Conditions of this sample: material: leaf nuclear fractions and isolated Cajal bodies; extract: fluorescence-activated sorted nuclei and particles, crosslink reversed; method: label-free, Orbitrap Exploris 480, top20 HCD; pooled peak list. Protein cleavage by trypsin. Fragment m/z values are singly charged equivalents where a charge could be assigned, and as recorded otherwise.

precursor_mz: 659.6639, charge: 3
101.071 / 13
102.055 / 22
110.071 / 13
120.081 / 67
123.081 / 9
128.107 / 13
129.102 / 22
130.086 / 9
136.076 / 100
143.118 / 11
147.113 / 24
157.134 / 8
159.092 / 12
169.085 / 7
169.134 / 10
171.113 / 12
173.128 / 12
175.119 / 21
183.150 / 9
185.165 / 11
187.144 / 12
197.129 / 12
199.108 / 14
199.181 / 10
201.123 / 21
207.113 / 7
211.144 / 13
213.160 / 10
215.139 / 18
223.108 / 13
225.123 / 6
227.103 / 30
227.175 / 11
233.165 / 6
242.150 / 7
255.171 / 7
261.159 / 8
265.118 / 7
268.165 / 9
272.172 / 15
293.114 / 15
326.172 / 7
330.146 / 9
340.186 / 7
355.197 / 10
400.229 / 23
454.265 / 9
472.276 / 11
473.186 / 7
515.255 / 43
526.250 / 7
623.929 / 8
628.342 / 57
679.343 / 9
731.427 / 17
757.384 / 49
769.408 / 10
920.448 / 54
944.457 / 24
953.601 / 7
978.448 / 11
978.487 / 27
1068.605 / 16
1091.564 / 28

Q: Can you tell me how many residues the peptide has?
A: Its length is 17 residues.

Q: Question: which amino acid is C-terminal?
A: R, that is, arginine.

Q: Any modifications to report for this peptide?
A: No modification to report.

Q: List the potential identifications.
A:
#1 TGITVLEDDIYEIDQPR 95%

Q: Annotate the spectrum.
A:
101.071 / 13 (immonium Q)
102.055 / 22 (immonium E)
110.071 / 13 (n/a)
120.081 / 67 (n/a)
123.081 / 9 (n/a)
128.107 / 13 (n/a)
129.102 / 22 (n/a)
130.086 / 9 (n/a)
136.076 / 100 (immonium Y)
143.118 / 11 (n/a)
147.113 / 24 (n/a)
157.134 / 8 (n/a)
159.092 / 12 (n/a)
169.085 / 7 (n/a)
169.134 / 10 (n/a)
171.113 / 12 (n/a)
173.128 / 12 (n/a)
175.119 / 21 (y(1))
183.150 / 9 (n/a)
185.165 / 11 (n/a)
187.144 / 12 (n/a)
197.129 / 12 (n/a)
199.108 / 14 (n/a)
199.181 / 10 (n/a)
201.123 / 21 (n/a)
207.113 / 7 (n/a)
211.144 / 13 (n/a)
213.160 / 10 (n/a)
215.139 / 18 (n/a)
223.108 / 13 (n/a)
225.123 / 6 (n/a)
227.103 / 30 (n/a)
227.175 / 11 (n/a)
233.165 / 6 (n/a)
242.150 / 7 (n/a)
255.171 / 7 (n/a)
261.159 / 8 (n/a)
265.118 / 7 (n/a)
268.165 / 9 (n/a)
272.172 / 15 (y(2))
293.114 / 15 (n/a)
326.172 / 7 (n/a)
330.146 / 9 (n/a)
340.186 / 7 (n/a)
355.197 / 10 (b(4)-H2O)
400.229 / 23 (y(3))
454.265 / 9 (b(5)-H2O)
472.276 / 11 (b(5))
473.186 / 7 (LEDD internal)
515.255 / 43 (y(4))
526.250 / 7 (n/a)
623.929 / 8 (n/a)
628.342 / 57 (y(5))
679.343 / 9 (n/a)
731.427 / 17 (n/a)
757.384 / 49 (y(6))
769.408 / 10 (n/a)
920.448 / 54 (y(7))
944.457 / 24 (b(9))
953.601 / 7 (n/a)
978.448 / 11 (n/a)
978.487 / 27 (n/a)
1068.605 / 16 (n/a)
1091.564 / 28 (n/a)

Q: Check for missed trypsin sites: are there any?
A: No, none.

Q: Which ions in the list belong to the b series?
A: b5 and b9.